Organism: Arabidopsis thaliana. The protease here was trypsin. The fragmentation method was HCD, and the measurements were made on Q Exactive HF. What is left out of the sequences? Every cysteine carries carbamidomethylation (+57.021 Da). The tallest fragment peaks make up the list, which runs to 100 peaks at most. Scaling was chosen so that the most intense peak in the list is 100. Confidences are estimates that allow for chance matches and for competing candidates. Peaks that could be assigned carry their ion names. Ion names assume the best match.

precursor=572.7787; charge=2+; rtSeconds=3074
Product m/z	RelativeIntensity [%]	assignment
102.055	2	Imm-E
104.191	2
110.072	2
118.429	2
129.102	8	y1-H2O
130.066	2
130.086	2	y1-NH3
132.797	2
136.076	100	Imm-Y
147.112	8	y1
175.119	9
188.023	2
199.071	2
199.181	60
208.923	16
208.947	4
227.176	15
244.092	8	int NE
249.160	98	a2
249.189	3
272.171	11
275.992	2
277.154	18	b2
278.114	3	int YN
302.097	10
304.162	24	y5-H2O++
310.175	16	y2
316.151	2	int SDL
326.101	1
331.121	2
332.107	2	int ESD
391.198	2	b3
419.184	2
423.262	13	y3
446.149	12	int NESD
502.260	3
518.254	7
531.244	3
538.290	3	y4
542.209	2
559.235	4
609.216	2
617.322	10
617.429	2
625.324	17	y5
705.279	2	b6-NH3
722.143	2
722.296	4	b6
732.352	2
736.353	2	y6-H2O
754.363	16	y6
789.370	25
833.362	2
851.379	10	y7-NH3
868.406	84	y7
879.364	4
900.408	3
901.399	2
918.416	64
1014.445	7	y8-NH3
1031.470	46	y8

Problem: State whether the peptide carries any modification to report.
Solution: No, none.

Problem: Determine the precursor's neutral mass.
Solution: Taking the proton mass 1.00728 off the m/z and then multiplying by 2 gives 1143.543 Da.

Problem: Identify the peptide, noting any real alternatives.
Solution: IYNESDLYK
Match probability: 99%
Other possibilities: none found
Another precursor seems to contribute: LIEGDVVDER (2+, m/z 572.80): 175.12: y1 | 227.18: b2 | 518.25: y4 | 617.32: y5 | 732.35: y6 | 789.37: y7 | 918.42: y8